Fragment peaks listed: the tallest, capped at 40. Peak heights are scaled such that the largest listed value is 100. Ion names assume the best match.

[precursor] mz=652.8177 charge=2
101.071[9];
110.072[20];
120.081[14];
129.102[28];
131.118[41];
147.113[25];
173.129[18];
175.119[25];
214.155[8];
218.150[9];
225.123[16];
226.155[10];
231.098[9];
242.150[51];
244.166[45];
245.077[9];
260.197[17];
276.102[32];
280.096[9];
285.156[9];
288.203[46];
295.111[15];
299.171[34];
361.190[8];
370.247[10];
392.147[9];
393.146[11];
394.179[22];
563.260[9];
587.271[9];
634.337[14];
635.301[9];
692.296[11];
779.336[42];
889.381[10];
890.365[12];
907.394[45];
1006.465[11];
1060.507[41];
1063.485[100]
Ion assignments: 101.07 immonium Q; 175.12 y1; 214.16 a2; 225.12 b2-NH3; 242.15 b2; 285.16 int. QGV; 288.20 y2; 299.17 b3; 563.26 y4; 587.27 y10-H2O 2+; 779.34 y6; 889.38 y7-H2O; 890.37 y7-NH3; 907.39 y7; 1006.47 y8; 1063.49 y9
Call: LQGVQSEC(cam)DLR
Chance of being right: 0.99
PTMs: carbamidomethylation on C8 | Cleavages seen: 7 of 10 | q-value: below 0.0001 | Source protein: EMILIN-3 (EMILIN3, Q9NT22) | Taxon: Homo sapiens | Order taken from the database: L1-Q2, S6-E7, C8-D9

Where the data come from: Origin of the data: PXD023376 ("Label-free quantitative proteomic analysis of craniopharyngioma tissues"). Source species: Homo sapiens. Experimental condition: material: tumor tissue; clinical group: adamantinomatous craniopharyngioma. Proteins were proteolysed with trypsin. Acquisition details: instrument Q Exactive Plus, fragmentation HCD.